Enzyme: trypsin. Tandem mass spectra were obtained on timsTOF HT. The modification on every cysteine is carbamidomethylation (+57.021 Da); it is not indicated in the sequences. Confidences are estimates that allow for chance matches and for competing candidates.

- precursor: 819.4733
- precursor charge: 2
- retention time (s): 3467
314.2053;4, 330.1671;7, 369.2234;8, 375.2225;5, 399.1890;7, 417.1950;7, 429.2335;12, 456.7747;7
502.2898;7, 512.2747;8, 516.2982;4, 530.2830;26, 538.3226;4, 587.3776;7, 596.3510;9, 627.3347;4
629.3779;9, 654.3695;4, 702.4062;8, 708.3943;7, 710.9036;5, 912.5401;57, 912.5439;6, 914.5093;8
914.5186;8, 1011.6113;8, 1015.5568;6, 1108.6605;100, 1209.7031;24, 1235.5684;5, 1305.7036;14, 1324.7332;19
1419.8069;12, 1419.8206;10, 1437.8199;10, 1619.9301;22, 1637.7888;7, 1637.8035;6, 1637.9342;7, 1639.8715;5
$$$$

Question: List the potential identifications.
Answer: TVIDTPVPIDVIDIK (near certain)

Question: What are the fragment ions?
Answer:
- b3, 314.21
- int(IDT), 330.17
- y3, 375.22
- b4, 429.23
- y8 2+, 456.77
- a5, 502.29
- b5-H2O, 512.27
- b5, 530.28
- int(PIDVI), 538.32
- y5, 587.38
- y11-H2O 2+, 596.35
- b6, 627.33
- y6, 702.41
- b7-H2O, 708.39
- y13-NH3 2+, 710.90
- y8, 912.54
- y9, 1011.61
- y10, 1108.66
- y11, 1209.70
- y12, 1324.73
- y13-H2O, 1419.81
- y13, 1437.82
- parent, 1637.93

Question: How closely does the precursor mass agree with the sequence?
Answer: The m/z should be 819.4716 in theory, so the error is +2.0 ppm.

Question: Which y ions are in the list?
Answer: y3, y5, y6, y8, y9, y10, y11, y12 and y13.

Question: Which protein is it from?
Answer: TonB-dependent receptor (D1631_03915, A0A3M7TG01), residues 46 to 60 (shared; other genes: 1).